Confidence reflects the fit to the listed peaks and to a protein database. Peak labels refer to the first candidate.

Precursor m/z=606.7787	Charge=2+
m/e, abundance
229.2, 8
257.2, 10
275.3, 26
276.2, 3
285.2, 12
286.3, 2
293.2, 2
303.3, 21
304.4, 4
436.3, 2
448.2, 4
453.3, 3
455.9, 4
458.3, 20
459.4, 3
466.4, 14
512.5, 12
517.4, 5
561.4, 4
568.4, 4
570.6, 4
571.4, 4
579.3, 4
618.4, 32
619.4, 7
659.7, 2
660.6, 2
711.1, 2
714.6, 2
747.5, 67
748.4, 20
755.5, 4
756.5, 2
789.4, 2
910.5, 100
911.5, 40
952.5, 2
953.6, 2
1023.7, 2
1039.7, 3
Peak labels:
- 458.3: y(3)
- 618.4: y(4)
- 747.5: y(5)
- 910.5: y(6)
- 455.9: y(6)++
- 1023.7: y(7)
- 512.5: y(7)++
- 303.3: b(2)
- 466.4: b(3)
- 755.5: b(5)
- 285.2: b(2)-H2O
- 448.2: b(3)-H2O
- 275.3: a(2)
- 459.4: y(3) isotope
- 619.4: y(4) isotope
- 748.4: y(5) isotope
- 756.5: b(5) isotope
- 911.5: y(6) isotope
ID: (ac)-FLYEC(cam)PWR (prob. 75%); another sequence or form (prob. 25%)
Neutral mass: 1211.543 Da

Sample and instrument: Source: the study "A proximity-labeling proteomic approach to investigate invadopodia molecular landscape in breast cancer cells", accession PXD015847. Material from Homo sapiens was analysed. Experimental condition: strain: MDA-MB-231; material: cells; extract: avidin pulldown of biotinylated proteins. Digested with trypsin. Acquisition was done on LTQ Orbitrap Velos. Low-resolution MS/MS; allow 0.5 m/z on fragment masses.